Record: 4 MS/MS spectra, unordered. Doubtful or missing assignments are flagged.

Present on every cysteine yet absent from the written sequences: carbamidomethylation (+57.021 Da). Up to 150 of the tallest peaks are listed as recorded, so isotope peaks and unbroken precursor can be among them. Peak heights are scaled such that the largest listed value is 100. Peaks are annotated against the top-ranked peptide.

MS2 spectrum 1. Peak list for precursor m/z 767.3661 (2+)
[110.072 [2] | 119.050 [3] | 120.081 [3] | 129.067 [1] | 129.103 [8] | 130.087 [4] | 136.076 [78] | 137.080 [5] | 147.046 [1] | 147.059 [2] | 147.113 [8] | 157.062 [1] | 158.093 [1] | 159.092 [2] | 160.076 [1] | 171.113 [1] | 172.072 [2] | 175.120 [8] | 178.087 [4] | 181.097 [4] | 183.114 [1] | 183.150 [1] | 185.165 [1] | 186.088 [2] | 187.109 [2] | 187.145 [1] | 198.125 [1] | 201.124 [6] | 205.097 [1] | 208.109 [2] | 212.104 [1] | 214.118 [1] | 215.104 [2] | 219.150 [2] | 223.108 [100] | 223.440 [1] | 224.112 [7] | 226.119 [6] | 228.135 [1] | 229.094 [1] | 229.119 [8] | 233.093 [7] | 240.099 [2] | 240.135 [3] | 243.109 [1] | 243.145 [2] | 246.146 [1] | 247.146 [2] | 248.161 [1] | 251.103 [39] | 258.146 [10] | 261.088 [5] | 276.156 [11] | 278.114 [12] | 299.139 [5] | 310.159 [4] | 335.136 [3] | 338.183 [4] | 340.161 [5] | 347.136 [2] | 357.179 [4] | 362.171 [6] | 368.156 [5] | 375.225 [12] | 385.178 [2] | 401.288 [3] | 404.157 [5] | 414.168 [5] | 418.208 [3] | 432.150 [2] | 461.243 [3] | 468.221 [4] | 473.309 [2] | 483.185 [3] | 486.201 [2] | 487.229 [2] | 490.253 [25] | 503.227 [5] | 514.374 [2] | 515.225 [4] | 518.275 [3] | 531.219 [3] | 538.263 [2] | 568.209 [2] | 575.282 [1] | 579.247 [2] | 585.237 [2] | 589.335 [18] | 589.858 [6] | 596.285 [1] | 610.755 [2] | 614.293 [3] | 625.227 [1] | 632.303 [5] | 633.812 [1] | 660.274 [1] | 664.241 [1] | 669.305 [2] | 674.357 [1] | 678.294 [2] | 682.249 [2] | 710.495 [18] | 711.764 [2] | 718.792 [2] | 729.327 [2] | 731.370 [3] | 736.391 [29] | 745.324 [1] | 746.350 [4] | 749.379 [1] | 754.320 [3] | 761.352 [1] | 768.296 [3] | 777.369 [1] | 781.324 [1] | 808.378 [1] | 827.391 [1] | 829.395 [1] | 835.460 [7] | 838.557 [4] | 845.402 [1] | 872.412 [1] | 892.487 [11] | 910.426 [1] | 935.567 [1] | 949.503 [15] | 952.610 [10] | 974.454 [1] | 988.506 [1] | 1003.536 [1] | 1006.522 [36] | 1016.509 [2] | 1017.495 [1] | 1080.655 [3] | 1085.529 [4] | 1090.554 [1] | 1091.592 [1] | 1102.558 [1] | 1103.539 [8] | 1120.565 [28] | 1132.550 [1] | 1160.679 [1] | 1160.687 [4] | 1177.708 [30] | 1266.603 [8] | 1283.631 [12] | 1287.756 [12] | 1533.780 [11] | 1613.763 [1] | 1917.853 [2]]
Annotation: 120.081 immonium F, 129.103 y1-H2O+, 130.087 y1-NH3+, 136.076 immonium Y, 137.080 immonium Y isotope, 147.113 y1+, 172.072 int NG, 187.109 int VD-CO, 201.124 int VE-CO, 214.118 int GGV, 215.104 int VD, 219.150 int VF-CO, 223.108 a2+, 224.112 a2+ isotope, 229.094 int NGG, 229.119 int VE, 233.093 b2-H2O+, 247.146 int VF, 251.103 b2+, 258.146 y2-H2O+, 276.156 y2+, 278.114 int YN, 335.136 int YNG, 362.171 int FVD, 375.225 y3+, 414.168 b3+, 461.243 int VFVD, 490.253 y4+, 568.209 b5-NH3+, 585.237 b5+, 625.227 b6-NH3+, 633.812 y12-NH3++, 682.249 b7-NH3+, 736.391 y6+, 781.324 b8-NH3+, 835.460 y7+, 892.487 y8+, 949.503 y9+, 988.506 y10-H2O+, 1006.522 y10+, 1102.558 y11-H2O+, 1103.539 y11-NH3+, 1120.565 y11+, 1266.603 y12-NH3+, 1283.631 y12+
Top candidate: SYYNGGGVFVDVEK
Assignment confidence: high, 99%
Elemental formula: C70H100N16O23
Precursor mass error: +1.9 ppm
Protein match: BPL/LPL catalytic domain-containing protein (SMACR_00725, A0A8S9A2F1)
Location: 174-187
Species: Sordaria macrospora
Neutral mass: 1532.718 Da

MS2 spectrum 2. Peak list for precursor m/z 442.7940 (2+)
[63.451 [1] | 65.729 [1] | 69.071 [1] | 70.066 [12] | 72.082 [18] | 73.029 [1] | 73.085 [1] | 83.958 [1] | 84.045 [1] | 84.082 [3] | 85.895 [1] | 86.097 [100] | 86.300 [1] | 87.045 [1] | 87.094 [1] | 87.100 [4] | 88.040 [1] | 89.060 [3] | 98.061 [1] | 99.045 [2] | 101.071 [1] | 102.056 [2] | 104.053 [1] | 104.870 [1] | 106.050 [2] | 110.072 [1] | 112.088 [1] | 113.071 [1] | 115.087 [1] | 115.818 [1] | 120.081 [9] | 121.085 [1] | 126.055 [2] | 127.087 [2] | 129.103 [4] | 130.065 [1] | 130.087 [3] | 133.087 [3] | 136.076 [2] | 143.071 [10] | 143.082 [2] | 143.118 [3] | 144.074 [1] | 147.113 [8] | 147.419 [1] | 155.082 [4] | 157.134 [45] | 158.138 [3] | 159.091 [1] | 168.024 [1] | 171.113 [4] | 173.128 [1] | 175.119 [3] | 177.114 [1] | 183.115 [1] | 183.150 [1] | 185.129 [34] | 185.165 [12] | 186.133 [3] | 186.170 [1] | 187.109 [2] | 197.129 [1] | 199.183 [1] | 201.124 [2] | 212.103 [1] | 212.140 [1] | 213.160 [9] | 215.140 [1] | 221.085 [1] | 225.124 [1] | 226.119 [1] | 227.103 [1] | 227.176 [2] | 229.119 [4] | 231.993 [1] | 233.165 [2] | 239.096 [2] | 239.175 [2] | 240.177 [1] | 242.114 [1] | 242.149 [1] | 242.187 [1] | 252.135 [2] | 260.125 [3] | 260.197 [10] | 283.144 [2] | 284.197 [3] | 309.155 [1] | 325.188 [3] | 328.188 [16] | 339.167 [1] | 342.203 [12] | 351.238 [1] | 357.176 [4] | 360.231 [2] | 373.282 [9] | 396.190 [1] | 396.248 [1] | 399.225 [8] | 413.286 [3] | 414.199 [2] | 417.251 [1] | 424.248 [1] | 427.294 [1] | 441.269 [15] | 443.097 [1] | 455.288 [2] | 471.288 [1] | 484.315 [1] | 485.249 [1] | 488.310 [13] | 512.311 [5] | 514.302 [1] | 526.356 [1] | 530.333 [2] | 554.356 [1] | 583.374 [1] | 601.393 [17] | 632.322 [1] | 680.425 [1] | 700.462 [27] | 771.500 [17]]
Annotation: 72.082 immonium V, 73.085 immonium V isotope, 84.082 immonium K-NH3, 86.097 immonium L/I, 88.040 immonium D, 129.103 y1-H2O+, 130.087 y1-NH3+, 143.118 int AV-CO, 147.113 y1+, 157.134 a2+, 158.138 a2+ isotope, 171.113 int AV, 185.129 b2+, 185.165 int VI-CO, 186.133 b2+ isotope, 186.170 int VI-CO isotope, 199.183 int LL-CO, 201.124 int ID-CO, 213.160 int VI, 227.176 int LL, 229.119 int ID, 242.187 y2-H2O+, 260.197 y2+, 284.197 b3+, 328.188 int VID, 342.203 int IDL, 373.282 y3+, 399.225 int AVID, 441.269 int VIDL, 455.288 int IDLL, 471.288 y4-NH3+, 484.315 a5+, 488.310 y4+, 512.311 b5+, 601.393 y5+, 700.462 y6+, 771.500 y7+
Top candidate: LAVIDLLK
Assignment confidence: high, 99%
Elemental formula: C42H77N9O11
Precursor mass error: -0.9 ppm
Protein match: glucokinase (SMACR_01265, A0A8S8ZXR2)
Location: 516-523
Species: Sordaria macrospora
Neutral mass: 883.573 Da

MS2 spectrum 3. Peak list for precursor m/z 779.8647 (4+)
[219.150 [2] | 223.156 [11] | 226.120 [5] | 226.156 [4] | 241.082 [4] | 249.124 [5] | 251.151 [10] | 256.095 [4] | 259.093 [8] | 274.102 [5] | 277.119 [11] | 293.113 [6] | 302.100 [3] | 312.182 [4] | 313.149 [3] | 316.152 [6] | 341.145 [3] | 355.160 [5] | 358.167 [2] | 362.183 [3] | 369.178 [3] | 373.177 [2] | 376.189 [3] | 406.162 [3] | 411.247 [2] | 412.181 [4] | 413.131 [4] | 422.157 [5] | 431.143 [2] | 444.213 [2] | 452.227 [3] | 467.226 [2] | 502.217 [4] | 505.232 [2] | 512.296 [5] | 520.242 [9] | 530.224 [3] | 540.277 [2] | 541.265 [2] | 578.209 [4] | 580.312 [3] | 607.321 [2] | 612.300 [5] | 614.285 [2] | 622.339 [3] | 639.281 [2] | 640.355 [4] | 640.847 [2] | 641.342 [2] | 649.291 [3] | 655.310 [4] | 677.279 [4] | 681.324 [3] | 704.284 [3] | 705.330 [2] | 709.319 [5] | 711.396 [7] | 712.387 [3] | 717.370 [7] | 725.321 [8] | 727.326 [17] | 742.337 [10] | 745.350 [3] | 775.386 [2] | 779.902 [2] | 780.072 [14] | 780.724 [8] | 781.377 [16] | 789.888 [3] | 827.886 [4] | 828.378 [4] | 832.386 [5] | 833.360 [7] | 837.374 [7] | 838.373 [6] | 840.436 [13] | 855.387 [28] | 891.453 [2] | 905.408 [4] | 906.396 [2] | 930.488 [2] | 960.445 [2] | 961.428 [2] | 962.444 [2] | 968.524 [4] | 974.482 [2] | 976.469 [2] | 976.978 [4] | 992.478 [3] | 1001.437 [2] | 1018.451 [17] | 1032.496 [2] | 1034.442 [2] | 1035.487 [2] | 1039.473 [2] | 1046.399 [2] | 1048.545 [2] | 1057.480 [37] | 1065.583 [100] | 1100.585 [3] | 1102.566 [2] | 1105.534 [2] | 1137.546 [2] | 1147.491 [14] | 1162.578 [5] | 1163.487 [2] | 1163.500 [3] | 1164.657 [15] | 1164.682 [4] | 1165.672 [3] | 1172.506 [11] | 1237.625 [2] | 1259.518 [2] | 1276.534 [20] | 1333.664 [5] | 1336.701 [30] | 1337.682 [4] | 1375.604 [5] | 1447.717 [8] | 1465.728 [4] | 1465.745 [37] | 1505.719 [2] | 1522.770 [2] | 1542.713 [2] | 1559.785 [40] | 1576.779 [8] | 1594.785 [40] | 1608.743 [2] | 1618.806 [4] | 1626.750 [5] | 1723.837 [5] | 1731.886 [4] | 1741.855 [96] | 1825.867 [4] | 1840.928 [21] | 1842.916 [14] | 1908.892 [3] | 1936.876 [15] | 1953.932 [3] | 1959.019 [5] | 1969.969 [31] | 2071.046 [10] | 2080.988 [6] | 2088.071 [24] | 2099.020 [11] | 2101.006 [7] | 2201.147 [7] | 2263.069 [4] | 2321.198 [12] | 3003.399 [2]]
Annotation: 226.156 int KP, 241.082 int EE-H2O, 249.124 int FE-CO, 259.093 int EE, 277.119 int FE, 293.113 int YE, 302.100 int EGD, 312.182 y2+, 355.160 b7-H2O++, 369.178 int GDVP, 376.189 int EVF, 406.162 int FEE, 411.247 y3+, 412.181 int PADQ, 422.157 int YEE, 431.143 int EEGD, 444.213 b4+, 505.232 int EEVF, 512.296 y4+, 541.265 b5+, 612.300 b6+, 622.339 y5-H2O+, 640.355 y5+, 709.319 b7-H2O+, 711.396 y6+, 727.326 b7+, 837.374 b8-H2O+, 838.373 b8-H2O+ isotope, 840.436 y7+, 855.387 b8+, 968.524 y8+, 976.978 y17-NH3++, 1018.451 b9+, 1065.583 y9+, 1147.491 b10+, 1164.657 y10+, 1259.518 b11-NH3+, 1276.534 b11+, 1336.701 y12+, 1375.604 b12+, 1465.745 y13+, 1576.779 y14-H2O+, 1594.785 y14+, 1723.837 y15-H2O+, 1741.855 y15+, 1840.928 y16+, 1969.969 y17+, 2080.988 y18-H2O+, 2099.020 y18+, 3003.399 y26+
Top candidate: (+42.01)-ASDKPADQYEEVFEEGDVPKEAQTVHR
Assignment confidence: high, 99%
Elemental formula: C134H202N36O50
Precursor mass error: -2.4 ppm
Protein match: Pyruvate carboxylase (SMACR_05967, A0A8S8ZUM7)
Location: 2-28
Species: Sordaria macrospora
Neutral mass: 3115.430 Da

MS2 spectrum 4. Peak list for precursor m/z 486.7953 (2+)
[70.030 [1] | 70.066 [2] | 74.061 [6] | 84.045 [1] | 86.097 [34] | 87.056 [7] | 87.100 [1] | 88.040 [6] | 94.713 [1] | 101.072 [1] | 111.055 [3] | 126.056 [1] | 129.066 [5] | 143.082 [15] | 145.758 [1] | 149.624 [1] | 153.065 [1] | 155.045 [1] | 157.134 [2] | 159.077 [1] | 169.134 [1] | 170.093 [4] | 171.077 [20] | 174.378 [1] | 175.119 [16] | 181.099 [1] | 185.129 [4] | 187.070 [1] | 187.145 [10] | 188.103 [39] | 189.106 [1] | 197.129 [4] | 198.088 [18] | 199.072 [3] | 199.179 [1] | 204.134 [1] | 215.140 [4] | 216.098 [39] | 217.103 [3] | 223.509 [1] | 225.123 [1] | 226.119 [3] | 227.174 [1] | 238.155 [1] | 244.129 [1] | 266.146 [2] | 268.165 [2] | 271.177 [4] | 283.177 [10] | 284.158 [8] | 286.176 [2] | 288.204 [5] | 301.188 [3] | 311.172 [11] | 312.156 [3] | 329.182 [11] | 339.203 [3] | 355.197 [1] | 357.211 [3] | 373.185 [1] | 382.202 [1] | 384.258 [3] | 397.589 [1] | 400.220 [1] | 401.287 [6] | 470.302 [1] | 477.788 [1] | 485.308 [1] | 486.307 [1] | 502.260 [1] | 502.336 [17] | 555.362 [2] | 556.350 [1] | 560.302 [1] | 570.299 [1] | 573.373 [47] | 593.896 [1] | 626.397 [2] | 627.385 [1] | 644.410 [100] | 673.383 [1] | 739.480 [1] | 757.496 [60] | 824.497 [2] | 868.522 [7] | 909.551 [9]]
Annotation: nothing assigned
Top candidate: unidentified
Neutral mass: 971.576 Da

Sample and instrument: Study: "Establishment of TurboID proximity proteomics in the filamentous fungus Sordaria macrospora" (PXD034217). Organism: Sordaria macrospora. Digested with trypsin. The instrument used was Q Exactive HF. Where isotope peaks gave a fragment's charge, it was converted to its singly charged m/z.